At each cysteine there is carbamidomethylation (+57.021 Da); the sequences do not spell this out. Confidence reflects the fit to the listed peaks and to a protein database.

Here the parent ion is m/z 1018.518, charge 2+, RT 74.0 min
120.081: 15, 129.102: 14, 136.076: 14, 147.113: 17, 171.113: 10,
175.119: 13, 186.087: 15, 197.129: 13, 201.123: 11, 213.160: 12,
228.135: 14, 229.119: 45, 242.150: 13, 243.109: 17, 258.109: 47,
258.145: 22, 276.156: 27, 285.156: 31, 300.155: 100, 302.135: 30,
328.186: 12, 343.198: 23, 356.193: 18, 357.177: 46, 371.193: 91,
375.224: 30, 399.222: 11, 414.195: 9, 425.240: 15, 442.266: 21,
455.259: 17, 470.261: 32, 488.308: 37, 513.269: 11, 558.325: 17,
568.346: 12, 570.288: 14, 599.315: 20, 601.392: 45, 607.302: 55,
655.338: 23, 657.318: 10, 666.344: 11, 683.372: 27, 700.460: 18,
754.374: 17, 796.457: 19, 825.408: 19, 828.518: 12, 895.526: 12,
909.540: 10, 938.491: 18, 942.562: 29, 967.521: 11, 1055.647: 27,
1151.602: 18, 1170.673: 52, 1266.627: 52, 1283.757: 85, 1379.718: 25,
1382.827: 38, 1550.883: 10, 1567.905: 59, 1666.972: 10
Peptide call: SDVINQIN(+0.98)NVLAFPGMFR
Posterior probability: 98%
Competing matches: nothing close
Elemental formula: C91H142N24O27S
Calculated monoisotopic mass: 2035.0197 Da
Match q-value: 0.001
Neutral mass: 2035.021 Da
Residues the ladder does not order: S1-V3, I4-Q6, N9-V10, P14-F17
Ion assignments: 120.081 -> immonium F; 175.119 -> y1; 302.135 -> b3; 607.302 -> y5; 657.318 -> b6; 754.374 -> y6; 825.408 -> y7; 938.491 -> y8; 1151.602 -> y10; 1266.627 -> y11; 1379.718 -> y12

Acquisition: The protease here was trypsin. Spectra were recorded on Orbitrap Exploris 480 using HCD fragmentation.